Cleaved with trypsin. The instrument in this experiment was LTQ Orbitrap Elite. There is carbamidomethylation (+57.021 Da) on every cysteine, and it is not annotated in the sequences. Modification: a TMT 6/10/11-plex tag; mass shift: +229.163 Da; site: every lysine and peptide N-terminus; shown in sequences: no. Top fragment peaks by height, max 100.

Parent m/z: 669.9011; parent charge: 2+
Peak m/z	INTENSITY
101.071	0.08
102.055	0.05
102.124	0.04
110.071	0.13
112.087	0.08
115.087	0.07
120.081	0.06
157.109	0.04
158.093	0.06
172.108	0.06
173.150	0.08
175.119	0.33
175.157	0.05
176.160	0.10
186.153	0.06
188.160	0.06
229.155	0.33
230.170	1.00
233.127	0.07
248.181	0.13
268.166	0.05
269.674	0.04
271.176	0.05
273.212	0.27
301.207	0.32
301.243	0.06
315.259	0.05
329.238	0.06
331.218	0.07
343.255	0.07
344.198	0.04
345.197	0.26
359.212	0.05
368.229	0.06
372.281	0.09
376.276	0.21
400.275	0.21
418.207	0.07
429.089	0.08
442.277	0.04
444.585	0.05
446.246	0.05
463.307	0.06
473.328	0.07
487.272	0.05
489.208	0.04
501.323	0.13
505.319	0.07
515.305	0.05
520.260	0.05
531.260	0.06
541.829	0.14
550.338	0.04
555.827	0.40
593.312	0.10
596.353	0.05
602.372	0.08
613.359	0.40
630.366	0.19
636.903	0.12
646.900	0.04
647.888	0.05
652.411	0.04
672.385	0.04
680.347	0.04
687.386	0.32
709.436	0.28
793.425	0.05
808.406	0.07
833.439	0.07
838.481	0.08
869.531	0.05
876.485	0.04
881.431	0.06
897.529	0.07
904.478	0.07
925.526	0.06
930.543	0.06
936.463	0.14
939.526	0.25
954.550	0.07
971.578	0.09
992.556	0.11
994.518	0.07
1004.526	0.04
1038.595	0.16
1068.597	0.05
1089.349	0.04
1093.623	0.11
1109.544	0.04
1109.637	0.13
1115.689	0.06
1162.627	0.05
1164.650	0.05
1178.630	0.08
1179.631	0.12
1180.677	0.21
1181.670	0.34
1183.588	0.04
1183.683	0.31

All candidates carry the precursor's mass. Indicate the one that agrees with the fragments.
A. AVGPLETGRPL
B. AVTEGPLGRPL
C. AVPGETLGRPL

Choice B, AVTEGPLGRPL.

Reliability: 99%
Peak identities:
230.17  intact tag
555.83  b9++
229.16  y2
301.21  b1
687.39  b5
709.44  y7
273.21  a1
939.53  y9
400.28  b2
630.37  b4
1038.60  y10
501.32  b3
1093.62  b9-NH3
372.28  a2
602.37  a4
112.09  imm R-NH3
838.48  y8
897.53  b7
954.55  b8
473.33  a3
368.23  y3-NH3
268.17  GPL internal
869.53  a7
102.06  imm E
442.28  y4
652.41  y6
269.67  y5-NH3++